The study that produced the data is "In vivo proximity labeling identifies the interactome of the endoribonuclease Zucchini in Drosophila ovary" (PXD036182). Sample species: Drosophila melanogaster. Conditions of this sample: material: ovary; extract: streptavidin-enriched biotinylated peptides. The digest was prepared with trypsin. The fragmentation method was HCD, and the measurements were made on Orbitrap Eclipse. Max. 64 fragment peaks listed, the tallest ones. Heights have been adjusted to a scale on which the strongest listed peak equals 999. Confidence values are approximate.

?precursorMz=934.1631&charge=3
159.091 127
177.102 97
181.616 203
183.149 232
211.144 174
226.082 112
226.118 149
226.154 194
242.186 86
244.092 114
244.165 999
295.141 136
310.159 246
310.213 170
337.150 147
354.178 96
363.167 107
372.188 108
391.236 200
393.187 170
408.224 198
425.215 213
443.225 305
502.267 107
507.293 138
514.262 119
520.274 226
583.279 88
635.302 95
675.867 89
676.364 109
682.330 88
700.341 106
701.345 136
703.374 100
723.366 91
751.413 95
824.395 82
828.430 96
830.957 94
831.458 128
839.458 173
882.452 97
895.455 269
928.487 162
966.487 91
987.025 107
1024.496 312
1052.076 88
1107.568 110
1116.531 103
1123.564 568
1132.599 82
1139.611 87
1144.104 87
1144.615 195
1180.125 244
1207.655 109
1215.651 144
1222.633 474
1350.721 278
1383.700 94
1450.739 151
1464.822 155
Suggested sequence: ENKAAWKAQYFIKVVELFDEFPK
Estimated probability: 0.99
Alternatives: n/a
Mods: none; Formula: C135H198N30O35; Monoisotopic mass: 2799.4636 Da; Mass error: +1.4 ppm; Matched intensity: 62%; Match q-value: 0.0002; Protein: Large ribosomal subunit protein uL10 (RpLP0, P19889); Position in protein: 4-26; Precursor neutral mass: 2799.467 Da
Interpreted peaks:
159.091 127 <Imm-W>
177.102 97 <?>
181.616 203 <?>
183.149 232 <?>
211.144 174 <?>
226.082 112 <b2-H2O+>
226.118 149 <?>
226.154 194 <y2-H2O+>
242.186 86 <internal IK>
244.092 114 <b2+>
244.165 999 <y2+>
295.141 136 <?>
310.159 246 <?>
310.213 170 <?>
337.150 147 <?>
354.178 96 <b3-H2O+>
363.167 107 <internal AQY>
372.188 108 <b3+>
391.236 200 <y3+>
393.187 170 <?>
408.224 198 <?>
425.215 213 <b4-H2O+>
443.225 305 <b4+>
502.267 107 <y4-H2O+>
507.293 138 <?>
514.262 119 <b5+>
520.274 226 <y4+>
583.279 88 <?>
635.302 95 <y5+>
675.867 89 <y11++>
676.364 109 <y11++ iso1>
682.330 88 <b6-H2O+>
700.341 106 <b6+>
701.345 136 <?>
703.374 100 <?>
723.366 91 <?>
751.413 95 <?>
824.395 82 <?>
828.430 96 <b7+>
830.957 94 <?>
831.458 128 <?>
839.458 173 <b14++>
882.452 97 <b8-NH3+>
895.455 269 <y7+>
928.487 162 <prec-NH3+++>
966.487 91 <?>
987.025 107 <y16++>
1024.496 312 <y8+>
1052.076 88 <?>
1107.568 110 <?>
1116.531 103 <?>
1123.564 568 <y9+>
1132.599 82 <b19-NH3++>
1139.611 87 <?>
1144.104 87 <y18++>
1144.615 195 <y18++ iso1>
1180.125 244 <?>
1207.655 109 <?>
1215.651 144 <?>
1222.633 474 <y10+>
1350.721 278 <y11+>
1383.700 94 <?>
1450.739 151 <b12+>
1464.822 155 <?>